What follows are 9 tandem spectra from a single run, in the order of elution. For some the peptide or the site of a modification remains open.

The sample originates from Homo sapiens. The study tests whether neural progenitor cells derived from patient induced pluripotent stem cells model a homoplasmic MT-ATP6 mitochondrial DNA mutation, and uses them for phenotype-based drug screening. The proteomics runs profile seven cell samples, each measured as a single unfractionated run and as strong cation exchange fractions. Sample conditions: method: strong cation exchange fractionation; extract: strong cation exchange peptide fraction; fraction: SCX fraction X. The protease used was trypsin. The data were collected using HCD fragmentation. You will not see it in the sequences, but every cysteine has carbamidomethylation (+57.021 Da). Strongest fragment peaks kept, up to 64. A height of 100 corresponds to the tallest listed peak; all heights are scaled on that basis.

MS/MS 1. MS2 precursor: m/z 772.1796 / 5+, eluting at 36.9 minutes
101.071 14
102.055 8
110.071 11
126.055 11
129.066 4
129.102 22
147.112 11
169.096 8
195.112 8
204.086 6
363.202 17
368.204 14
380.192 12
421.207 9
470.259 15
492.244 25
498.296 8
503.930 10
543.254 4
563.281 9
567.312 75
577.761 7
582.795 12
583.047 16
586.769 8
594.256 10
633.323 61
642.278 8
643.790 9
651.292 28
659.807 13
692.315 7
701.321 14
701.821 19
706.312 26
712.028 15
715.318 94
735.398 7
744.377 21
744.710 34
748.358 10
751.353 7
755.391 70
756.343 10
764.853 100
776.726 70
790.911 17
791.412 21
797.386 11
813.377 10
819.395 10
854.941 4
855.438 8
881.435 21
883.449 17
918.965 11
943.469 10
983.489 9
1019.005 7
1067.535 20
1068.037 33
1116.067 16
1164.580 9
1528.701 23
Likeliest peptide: ELHYGREESAEQVPPPAEAGQAPTGRPEHPAPPPEK selected as M+1 (prob. 90%)
Matched intensity: 79% | Residues the ladder does not order: E1-H3, G5-A10, P23-H29, P30-A31, P33-E35
Interpreted peaks:
m/z 101.071: immonium Q
m/z 102.055: a1
m/z 110.071: immonium H
m/z 129.066: int(AG)
m/z 129.102: y1-H2O
m/z 147.112: y1
m/z 169.096: int(PA)
m/z 195.112: int(PP)
m/z 363.202: int(PPPA)
m/z 368.204: y7++
m/z 380.192: b3
m/z 421.207: int(PPPE)
m/z 470.259: y4
m/z 492.244: y9-H2O++
m/z 503.930: y14+++
m/z 543.254: b4
m/z 563.281: int(PPPAEA)
m/z 567.312: y5
m/z 577.761: b10-H2O++
m/z 586.769: b10++
m/z 642.278: b11-H2O++
m/z 651.292: b11++
m/z 706.312: b12-H2O++
m/z 712.028: y21+++
m/z 715.318: b12++
m/z 735.398: y7
m/z 744.377: y22+++
m/z 744.710: y22+++ iso1
m/z 755.391: y14++
m/z 756.343: b13-NH3++
m/z 764.853: b13++
m/z 776.726: y23+++
m/z 790.911: y15++
m/z 791.412: y15++ iso1
m/z 813.377: b14++
m/z 854.941: y16++
m/z 855.438: y8-NH3
m/z 883.449: y17++
m/z 918.965: y18++
m/z 983.489: y19++
m/z 1019.005: y20++
m/z 1067.535: y21++
m/z 1068.037: y21++ iso1
m/z 1116.067: y22++
m/z 1164.580: y23++
m/z 1528.701: b13

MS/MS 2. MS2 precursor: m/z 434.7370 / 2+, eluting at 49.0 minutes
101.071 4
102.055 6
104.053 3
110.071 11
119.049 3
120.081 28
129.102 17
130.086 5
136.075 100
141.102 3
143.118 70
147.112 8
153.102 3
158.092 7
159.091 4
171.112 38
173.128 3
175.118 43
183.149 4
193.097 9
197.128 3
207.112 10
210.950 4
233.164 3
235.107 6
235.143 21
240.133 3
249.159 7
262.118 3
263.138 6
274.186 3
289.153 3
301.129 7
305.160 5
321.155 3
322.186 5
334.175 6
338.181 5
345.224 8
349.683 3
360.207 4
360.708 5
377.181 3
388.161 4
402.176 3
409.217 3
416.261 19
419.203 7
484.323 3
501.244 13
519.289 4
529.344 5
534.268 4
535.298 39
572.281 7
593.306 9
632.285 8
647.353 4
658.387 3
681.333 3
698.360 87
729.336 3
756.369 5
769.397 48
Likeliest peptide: VAYVNFR (prob. 95%)
Matched intensity: 70% | Residues the ladder does not order: V4-N5
Interpreted peaks:
m/z 120.081: immonium F
m/z 136.075: immonium Y
m/z 143.118: a2
m/z 153.102: b2-H2O
m/z 158.092: y1-NH3
m/z 171.112: b2
m/z 175.118: y1
m/z 207.112: int(AY-CO)
m/z 235.107: int(AY)
m/z 235.143: int(YV-CO)
m/z 262.118: int(NF)
m/z 263.138: int(YV)
m/z 305.160: y2-NH3
m/z 322.186: y2
m/z 334.175: b3
m/z 349.683: y5++
m/z 377.181: int(YVN)
m/z 419.203: y3-NH3
m/z 535.298: y4
m/z 681.333: y5-NH3
m/z 698.360: y5
m/z 769.397: y6

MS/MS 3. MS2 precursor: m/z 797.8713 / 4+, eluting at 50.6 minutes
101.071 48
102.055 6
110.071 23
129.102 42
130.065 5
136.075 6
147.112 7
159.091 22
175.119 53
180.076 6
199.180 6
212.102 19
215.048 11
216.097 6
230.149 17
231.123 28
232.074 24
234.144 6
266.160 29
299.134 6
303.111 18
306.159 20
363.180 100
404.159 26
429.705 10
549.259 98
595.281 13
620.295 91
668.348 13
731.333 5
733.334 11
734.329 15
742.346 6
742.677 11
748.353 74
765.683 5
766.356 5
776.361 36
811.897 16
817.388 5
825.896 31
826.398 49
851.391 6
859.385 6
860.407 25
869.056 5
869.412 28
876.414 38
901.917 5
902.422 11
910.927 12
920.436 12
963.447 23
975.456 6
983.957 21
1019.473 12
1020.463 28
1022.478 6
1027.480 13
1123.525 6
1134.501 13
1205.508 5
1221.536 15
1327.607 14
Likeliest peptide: ACATKPEELSVHNNVSTQSNGSQQAWGMR selected as M+1 (prob. 90%)
Matched intensity: 74% | Residues the ladder does not order: A1-C2, K5-N14, T17-Q18
Interpreted peaks:
m/z 101.071: immonium Q
m/z 102.055: immonium E
m/z 110.071: immonium H
m/z 159.091: immonium W
m/z 175.119: y1
m/z 216.097: int(QS)
m/z 230.149: int(TK)
m/z 232.074: b2
m/z 303.111: b3
m/z 306.159: y2
m/z 363.180: y3
m/z 404.159: b4
m/z 549.259: y4
m/z 620.295: y5
m/z 731.333: y6-NH3
m/z 742.346: b21+++
m/z 742.677: b21+++ iso1
m/z 748.353: y6
m/z 776.361: b14++
m/z 817.388: b15-NH3++
m/z 825.896: b15++
m/z 826.398: b15++ iso1
m/z 859.385: y7-NH3
m/z 860.407: b16-H2O++
m/z 869.412: b16++
m/z 876.414: y7
m/z 910.927: b17-H2O++
m/z 963.447: y8
m/z 975.456: b18-NH3++
m/z 983.957: b18++
m/z 1020.463: y9
m/z 1027.480: b19++
m/z 1134.501: y10
m/z 1221.536: y11

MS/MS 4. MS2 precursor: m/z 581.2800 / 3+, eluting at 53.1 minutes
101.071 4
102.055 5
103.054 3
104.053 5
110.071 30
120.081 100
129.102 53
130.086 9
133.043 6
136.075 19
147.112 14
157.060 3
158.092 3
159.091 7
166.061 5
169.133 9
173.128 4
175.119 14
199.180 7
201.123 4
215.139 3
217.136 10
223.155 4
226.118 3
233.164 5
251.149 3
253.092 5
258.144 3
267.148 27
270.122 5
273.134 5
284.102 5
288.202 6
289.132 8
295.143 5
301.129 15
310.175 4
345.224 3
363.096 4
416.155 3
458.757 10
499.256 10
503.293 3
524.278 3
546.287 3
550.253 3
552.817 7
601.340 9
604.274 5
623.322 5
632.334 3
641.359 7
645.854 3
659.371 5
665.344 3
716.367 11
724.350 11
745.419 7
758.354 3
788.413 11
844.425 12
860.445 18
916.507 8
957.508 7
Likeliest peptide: FFSDCKIQN[Deamidated]GAQGIR (prob. 98%)
Matched intensity: 38% | Residues the ladder does not order: S3-D4, C5-K6, G10-Q12
Interpreted peaks:
m/z 101.071: immonium Q
m/z 120.081: immonium F
m/z 133.043: immonium C(cam)
m/z 158.092: y1-NH3
m/z 175.119: y1
m/z 267.148: a2
m/z 288.202: y2
m/z 295.143: b2
m/z 345.224: y3
m/z 363.096: int(SDC)
m/z 601.340: y6
m/z 623.322: y11++
m/z 716.367: y7
m/z 724.350: y13++
m/z 844.425: y8
m/z 957.508: y9

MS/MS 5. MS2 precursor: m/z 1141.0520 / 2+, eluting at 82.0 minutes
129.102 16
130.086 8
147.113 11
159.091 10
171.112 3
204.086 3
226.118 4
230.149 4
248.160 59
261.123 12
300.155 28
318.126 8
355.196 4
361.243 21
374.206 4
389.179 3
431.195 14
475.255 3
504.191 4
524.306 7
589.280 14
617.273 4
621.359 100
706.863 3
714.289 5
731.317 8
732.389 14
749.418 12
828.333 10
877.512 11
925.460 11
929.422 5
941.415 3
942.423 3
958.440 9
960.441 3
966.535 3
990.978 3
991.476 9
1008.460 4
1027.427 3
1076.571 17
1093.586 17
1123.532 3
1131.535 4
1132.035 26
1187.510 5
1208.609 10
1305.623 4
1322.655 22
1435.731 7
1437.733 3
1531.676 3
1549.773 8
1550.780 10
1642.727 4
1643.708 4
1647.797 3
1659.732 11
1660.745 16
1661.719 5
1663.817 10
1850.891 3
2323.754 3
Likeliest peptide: LGEMWNNLNDSEKQPYITK selected as M+1 (prob. 90%)
Matched intensity: 91% | Residues the ladder does not order: L1-G2, S11-E12
Interpreted peaks:
m/z 129.102: y1-H2O
m/z 130.086: y1-NH3
m/z 147.113: y1
m/z 159.091: immonium W
m/z 171.112: b2
m/z 226.118: int(QP)
m/z 230.149: y2-H2O
m/z 248.160: y2
m/z 261.123: int(PY)
m/z 300.155: b3
m/z 318.126: int(MW)
m/z 361.243: y3
m/z 374.206: int(PYI)
m/z 389.179: int(QPY)
m/z 431.195: b4
m/z 475.255: int(PYIT)
m/z 504.191: int(GEMW)
m/z 524.306: y4
m/z 589.280: a5
m/z 617.273: b5
m/z 621.359: y5
m/z 714.289: b6-NH3
m/z 731.317: b6
m/z 732.389: y6-NH3
m/z 749.418: y6
m/z 828.333: b7-NH3
m/z 877.512: y7
m/z 925.460: y15++
m/z 941.415: b8-NH3
m/z 942.423: b8-NH3 iso1
m/z 958.440: b8
m/z 960.441: b16++
m/z 990.978: y16++
m/z 991.476: y16++ iso1
m/z 1008.460: b17-NH3++
m/z 1093.586: y9
m/z 1131.535: precursor-H2O++
m/z 1132.035: precursor-NH3++
m/z 1187.510: b10
m/z 1208.609: y10
m/z 1305.623: y11-NH3
m/z 1322.655: y11
m/z 1435.731: y12
m/z 1531.676: b13
m/z 1549.773: y13
m/z 1550.780: y13 iso1
m/z 1642.727: b14-NH3
m/z 1659.732: b14
m/z 1660.745: b14 iso1
m/z 1663.817: y14

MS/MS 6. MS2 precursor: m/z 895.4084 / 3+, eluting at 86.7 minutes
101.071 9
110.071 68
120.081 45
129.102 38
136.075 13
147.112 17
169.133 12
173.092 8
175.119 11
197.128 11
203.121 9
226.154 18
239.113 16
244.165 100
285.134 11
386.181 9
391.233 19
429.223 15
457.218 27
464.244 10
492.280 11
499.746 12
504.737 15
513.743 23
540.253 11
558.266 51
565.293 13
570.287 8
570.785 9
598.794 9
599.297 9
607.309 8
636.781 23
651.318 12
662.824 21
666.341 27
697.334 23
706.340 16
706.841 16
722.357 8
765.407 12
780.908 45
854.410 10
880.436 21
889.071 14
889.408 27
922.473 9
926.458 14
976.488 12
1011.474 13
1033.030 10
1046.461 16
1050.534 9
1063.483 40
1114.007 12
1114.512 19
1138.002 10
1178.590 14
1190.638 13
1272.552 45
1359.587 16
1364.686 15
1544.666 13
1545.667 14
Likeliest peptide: ATFHTPFSHLGQSPEGCSSYTFPK selected as M+1 (prob. 90%)
Matched intensity: 73% | Residues the ladder does not order: A1-T2, F3-H4, P6-H9, P14-E15, G16-Y20
Interpreted peaks:
m/z 101.071: immonium Q
m/z 110.071: immonium H
m/z 120.081: immonium F
m/z 129.102: y1-H2O
m/z 136.075: immonium Y
m/z 147.112: y1
m/z 173.092: b2
m/z 226.154: y2-H2O
m/z 239.113: int(HT)
m/z 244.165: y2
m/z 285.134: int(FH)
m/z 386.181: int(TFH)
m/z 391.233: y3
m/z 429.223: a4
m/z 457.218: b4
m/z 492.280: y4
m/z 504.737: b9-H2O++
m/z 513.743: b9++
m/z 540.253: b5-H2O
m/z 558.266: b5
m/z 570.287: b10++
m/z 570.785: b10++ iso1
m/z 598.794: b11++
m/z 599.297: b11++ iso1
m/z 636.781: y11++
m/z 662.824: b12++
m/z 697.334: b13-H2O++
m/z 706.340: b13++
m/z 706.841: b13++ iso1
m/z 889.071: precursor-H2O+++
m/z 889.408: precursor-H2O+++ iso1
m/z 1046.461: y9
m/z 1063.483: y19++
m/z 1114.007: y20++
m/z 1114.512: y20++ iso1
m/z 1138.002: b21-H2O++
m/z 1272.552: y11
m/z 1359.587: y12
m/z 1544.666: y14
m/z 1545.667: y14 iso1

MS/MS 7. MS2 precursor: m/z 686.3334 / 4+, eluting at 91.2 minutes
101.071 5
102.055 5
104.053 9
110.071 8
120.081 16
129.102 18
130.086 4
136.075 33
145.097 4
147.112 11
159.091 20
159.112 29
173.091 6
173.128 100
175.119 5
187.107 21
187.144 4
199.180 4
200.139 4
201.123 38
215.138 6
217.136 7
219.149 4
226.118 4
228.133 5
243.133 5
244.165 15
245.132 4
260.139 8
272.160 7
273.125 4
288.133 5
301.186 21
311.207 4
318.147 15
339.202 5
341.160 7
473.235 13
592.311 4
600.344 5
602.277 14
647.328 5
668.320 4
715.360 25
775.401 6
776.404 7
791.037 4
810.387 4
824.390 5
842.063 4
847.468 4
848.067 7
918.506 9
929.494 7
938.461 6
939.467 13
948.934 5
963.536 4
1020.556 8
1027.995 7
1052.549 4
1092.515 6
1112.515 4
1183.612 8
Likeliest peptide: SLATWEN[Deamidated]ENKIHCTQTLLEGDGPK (prob. 45%) or SLATWENEN[Deamidated]KIHCTQTLLEGDGPK (prob. 35%) or SLATWENENKIHCTQ[Deamidated]TLLEGDGPK (prob. 20%)
Interpreted peaks (best match):
m/z 101.071: immonium Q
m/z 102.055: immonium E
m/z 110.071: immonium H
m/z 129.102: y1-H2O
m/z 130.086: y1-NH3
m/z 145.097: int(AT-CO)
m/z 147.112: y1
m/z 159.091: immonium W
m/z 173.091: int(AT)
m/z 173.128: a2
m/z 187.144: int(TL-CO)
m/z 201.123: b2
m/z 215.138: int(TL)
m/z 243.133: int(LE)
m/z 244.165: y2
m/z 260.139: int(TW-CO)
m/z 272.160: b3
m/z 288.133: int(TW)
m/z 301.186: y3
m/z 473.235: y5
m/z 602.277: y6
m/z 647.328: y17+++
m/z 715.360: y7
m/z 824.390: y21+++
m/z 848.067: y22+++
m/z 929.494: y9
m/z 948.934: b16-H2O++
m/z 1027.995: y18++
m/z 1092.515: y19++

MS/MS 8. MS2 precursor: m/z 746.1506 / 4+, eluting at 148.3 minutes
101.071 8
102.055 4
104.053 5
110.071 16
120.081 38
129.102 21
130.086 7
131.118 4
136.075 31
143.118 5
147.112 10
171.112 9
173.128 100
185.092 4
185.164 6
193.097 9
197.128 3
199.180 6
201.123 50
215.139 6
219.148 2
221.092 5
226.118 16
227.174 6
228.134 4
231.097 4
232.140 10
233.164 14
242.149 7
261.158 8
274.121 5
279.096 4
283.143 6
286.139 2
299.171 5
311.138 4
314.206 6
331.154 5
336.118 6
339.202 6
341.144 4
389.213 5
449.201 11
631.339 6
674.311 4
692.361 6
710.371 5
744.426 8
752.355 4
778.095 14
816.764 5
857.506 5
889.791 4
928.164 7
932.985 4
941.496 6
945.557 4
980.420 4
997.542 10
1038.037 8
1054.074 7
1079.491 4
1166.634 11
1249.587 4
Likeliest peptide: SLLGYDPQILQMLKEEHQIILENQK selected as M+1 (prob. 90%)
Matched intensity: 68% | Residues the ladder does not order: S1-L2, G4-D6, P7-Q8, L10-Q18, L21-E22, N23-Q24
Interpreted peaks:
m/z 101.071: immonium Q
m/z 102.055: immonium E
m/z 104.053: immonium M
m/z 110.071: immonium H
m/z 129.102: y1-H2O
m/z 130.086: y1-NH3
m/z 136.075: immonium Y
m/z 143.118: int(LG-CO)
m/z 147.112: y1
m/z 171.112: int(LG)
m/z 173.128: a2
m/z 193.097: int(GY-CO)
m/z 199.180: int(LL-CO)
m/z 201.123: b2
m/z 221.092: int(GY)
m/z 226.118: int(PQ)
m/z 227.174: int(LL)
m/z 242.149: int(QI)
m/z 279.096: int(YD)
m/z 314.206: b3
m/z 336.118: int(GYD)
m/z 339.202: int(PQI)
m/z 341.144: int(DPQ)
m/z 389.213: y3
m/z 449.201: int(LGYD)
m/z 631.339: y5
m/z 744.426: y6
m/z 778.095: y19+++
m/z 857.506: y7
m/z 889.791: y22+++
m/z 997.542: y16++
m/z 1054.074: y17++
m/z 1166.634: y19++

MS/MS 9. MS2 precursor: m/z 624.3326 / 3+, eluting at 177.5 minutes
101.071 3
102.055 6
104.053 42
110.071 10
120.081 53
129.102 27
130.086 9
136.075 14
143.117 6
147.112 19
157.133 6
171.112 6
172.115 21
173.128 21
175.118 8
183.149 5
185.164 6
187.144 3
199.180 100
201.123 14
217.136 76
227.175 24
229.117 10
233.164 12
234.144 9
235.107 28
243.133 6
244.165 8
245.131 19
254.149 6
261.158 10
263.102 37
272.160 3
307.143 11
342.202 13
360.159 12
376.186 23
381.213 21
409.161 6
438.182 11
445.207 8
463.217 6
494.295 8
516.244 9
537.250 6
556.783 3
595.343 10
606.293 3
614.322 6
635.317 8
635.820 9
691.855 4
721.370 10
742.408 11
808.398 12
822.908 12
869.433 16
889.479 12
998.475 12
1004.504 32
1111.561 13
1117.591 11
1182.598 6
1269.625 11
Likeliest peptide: IIDFLSALEGFKVMCK (prob. 99%)
Matched intensity: 48% | Residues the ladder does not order: G10-K12
Interpreted peaks:
m/z 102.055: immonium E
m/z 104.053: immonium M
m/z 120.081: immonium F
m/z 129.102: y1-H2O
m/z 130.086: y1-NH3
m/z 147.112: y1
m/z 199.180: a2
m/z 227.175: b2
m/z 254.149: int(LSA-H2O)
m/z 272.160: int(LSA)
m/z 307.143: y2
m/z 342.202: b3
m/z 376.186: int(IDF)
m/z 438.182: y3
m/z 463.217: int(DFLS)
m/z 537.250: y4
m/z 635.317: y11++
m/z 635.820: y11++ iso1
m/z 691.855: y12++
m/z 742.408: b7-H2O
m/z 822.908: y14++
m/z 869.433: y7
m/z 998.475: y8
m/z 1111.561: y9
m/z 1182.598: y10
m/z 1269.625: y11